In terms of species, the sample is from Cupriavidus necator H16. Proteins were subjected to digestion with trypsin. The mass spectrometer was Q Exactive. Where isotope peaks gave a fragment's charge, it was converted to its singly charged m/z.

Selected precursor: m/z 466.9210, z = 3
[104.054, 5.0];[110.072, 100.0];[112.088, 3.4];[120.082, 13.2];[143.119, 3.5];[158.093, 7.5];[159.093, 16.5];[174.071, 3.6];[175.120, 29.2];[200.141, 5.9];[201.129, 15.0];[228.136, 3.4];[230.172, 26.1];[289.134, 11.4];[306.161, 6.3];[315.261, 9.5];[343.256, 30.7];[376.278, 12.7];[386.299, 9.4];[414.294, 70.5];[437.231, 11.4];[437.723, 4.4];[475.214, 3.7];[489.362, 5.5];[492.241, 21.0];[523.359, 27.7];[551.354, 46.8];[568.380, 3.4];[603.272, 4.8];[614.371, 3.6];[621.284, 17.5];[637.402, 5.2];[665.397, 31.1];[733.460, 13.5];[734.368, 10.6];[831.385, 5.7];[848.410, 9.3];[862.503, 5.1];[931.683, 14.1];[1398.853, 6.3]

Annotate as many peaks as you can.
175.120 -> y1; 306.161 -> y2; 492.241 -> y3; 621.284 -> y4; 734.368 -> y5; 848.410 -> y6; 343.256 -> b1; 414.294 -> b2; 551.354 -> b3; 665.397 -> b4; 158.093 -> y1-17; 289.134 -> y2-17; 475.214 -> y3-17; 603.272 -> y4-18; 831.385 -> y6-17; 315.261 -> a1; 386.299 -> a2; 523.359 -> a3; 637.402 -> a4; 200.141 -> internal NL-28; 228.136 -> internal NL; 104.054 -> immonium M; 110.072 -> immonium H; 112.088 -> immonium R-17; 159.093 -> immonium W; 230.172 -> intact tag

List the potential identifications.
1) (tmt)-LAHNLEWMR 99%

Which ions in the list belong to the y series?
y1, y2, y3, y4, y5 and y6.

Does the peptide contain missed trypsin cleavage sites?
Count: 0.